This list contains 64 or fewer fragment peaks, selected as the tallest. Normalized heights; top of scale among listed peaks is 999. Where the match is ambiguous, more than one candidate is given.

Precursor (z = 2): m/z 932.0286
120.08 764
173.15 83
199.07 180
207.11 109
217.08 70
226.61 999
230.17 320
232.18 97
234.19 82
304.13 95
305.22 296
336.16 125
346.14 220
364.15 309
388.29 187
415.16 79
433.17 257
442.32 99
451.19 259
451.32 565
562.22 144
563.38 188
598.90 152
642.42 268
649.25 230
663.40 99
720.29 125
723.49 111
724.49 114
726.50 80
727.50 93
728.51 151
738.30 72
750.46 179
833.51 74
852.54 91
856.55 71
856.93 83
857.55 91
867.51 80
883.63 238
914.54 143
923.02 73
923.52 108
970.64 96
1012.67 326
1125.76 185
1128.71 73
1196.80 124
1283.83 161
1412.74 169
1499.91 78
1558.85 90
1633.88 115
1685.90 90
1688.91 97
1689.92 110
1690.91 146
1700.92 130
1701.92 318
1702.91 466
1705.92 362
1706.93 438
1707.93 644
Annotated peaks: y1 = 451.32; y2 = 883.63; y3 = 1012.67; y4 = 1125.76; y5 = 1196.80; y5²⁺ = 598.90; y6 = 1283.83; y6²⁺ = 642.42; y8 = 1499.91; y8²⁺ = 750.46; y10²⁺ = 867.51; b2 = 217.08; b3 = 364.15; b4 = 451.19; b7 = 738.30; b10 = 1412.74; b2-H2O = 199.07; b3-H2O = 346.14; b4-H2O = 433.17; b5-H2O = 562.22; b6-H2O = 649.25; b7-H2O = 720.29; a3 = 336.16; p-H2O²⁺ = 923.02; p-NH3²⁺ = 923.52; immonium F = 120.08; cleaved tag = 305.22
Potential peptides: {"[Acetyl]-SSFSESALEK[TMTpro]K[TMTpro]": "confident"}
Formula: C70[13C]14H137N15[15N]4O27
Calculated mass: 1862.0282 Da
Precursor mass error: +7.7 ppm
Share of listed intensity explained: 46%
Bond coverage: 10 of 10
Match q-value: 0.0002
From protein: Regulation of nuclear pre-mRNA domain-containing protein 1B (Rprd1b, Q9CSU0)
Protein positions: 2-12
Observed mass: 1862.043 Da
Order taken from the database: none

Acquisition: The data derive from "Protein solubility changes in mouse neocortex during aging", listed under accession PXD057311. The sample is from Mus musculus. The sample: run type: fraction series; material: neocortex; fraction: basic pH fraction 64. Protease used: trypsin. The measurements used Orbitrap Exploris 480 as the mass spectrometer and HCD for fragmentation.